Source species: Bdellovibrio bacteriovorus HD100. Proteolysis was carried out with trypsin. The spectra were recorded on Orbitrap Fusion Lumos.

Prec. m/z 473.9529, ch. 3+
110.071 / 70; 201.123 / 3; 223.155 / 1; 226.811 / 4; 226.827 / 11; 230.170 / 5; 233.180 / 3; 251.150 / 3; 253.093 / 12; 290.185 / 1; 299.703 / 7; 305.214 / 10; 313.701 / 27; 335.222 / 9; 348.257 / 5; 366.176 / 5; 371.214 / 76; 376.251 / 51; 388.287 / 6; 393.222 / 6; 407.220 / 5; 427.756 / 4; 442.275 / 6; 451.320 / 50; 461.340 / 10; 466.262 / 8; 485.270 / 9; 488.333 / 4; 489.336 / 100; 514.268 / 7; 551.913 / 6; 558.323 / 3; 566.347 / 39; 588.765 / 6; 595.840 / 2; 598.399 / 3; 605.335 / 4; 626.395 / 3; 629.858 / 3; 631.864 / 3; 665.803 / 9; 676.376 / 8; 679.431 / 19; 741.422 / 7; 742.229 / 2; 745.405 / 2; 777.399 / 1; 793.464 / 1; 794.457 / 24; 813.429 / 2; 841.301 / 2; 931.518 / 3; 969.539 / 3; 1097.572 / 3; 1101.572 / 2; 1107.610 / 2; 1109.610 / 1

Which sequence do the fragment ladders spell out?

The neutral mass of the precursor (m/z 473.9529, 3+) is 1418.837 Da.

We read the y series from the C-terminus, starting from water plus a proton (19.018):
y1 451.320: +432.302 = K(+304.21)
y2 566.347: +115.027 = D
y3 679.431: +113.084 = L/I
y4 794.457: +115.026 = D
y5 931.518: +137.061 = H
Step from the final y ion to the whole peptide (MH+): 488.33 = perhaps A + L/I, after taking off the terminal +304.21 (order unknown)

The b series is read from the N-terminus and starts from a proton (1.007):
b1 376.251: +375.244 = A with the terminal +304.21
b2 489.336: +113.085 = L/I
b3 626.395: +137.059 = H
b4 741.422: +115.027 = D
b6 969.539: +228.117 = perhaps D + L/I, or E + V (order unknown)
Going from the last b ion to the whole peptide (MH+ minus water): 432.29 = K(+304.21)

The matched sequence, [TMTpro]-ALHDLDK[TMTpro], has a theoretical mass of 1418.838 Da. Note that the steps do not separate L from I.

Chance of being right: 0.99
Peak annotations:
* 451.320 = y1+ +K[TMTpro]
* 566.347 = y2+ +D
* 679.431 = y3+ +L
* 794.457 = y4+ +D
* 931.518 = y5+ +H
* 466.262 = y5++
* 376.251 = b1+ +[TMTpro]-A
* 489.336 = b2+ +L
* 626.395 = b3+ +H
* 313.701 = b3++
* 741.422 = b4+ +D
* 371.214 = b4++
* 427.756 = b5++ +L
* 969.539 = b6+ +D
* 485.270 = b6++
* 348.257 = a1+
* 461.340 = a2+
* 598.399 = a3+
* 223.155 = LH-CO internal
* 251.150 = LH internal
* 253.093 = HD internal
* 366.176 = LHD internal
* 110.071 = imm(H)
* 305.214 = intact tag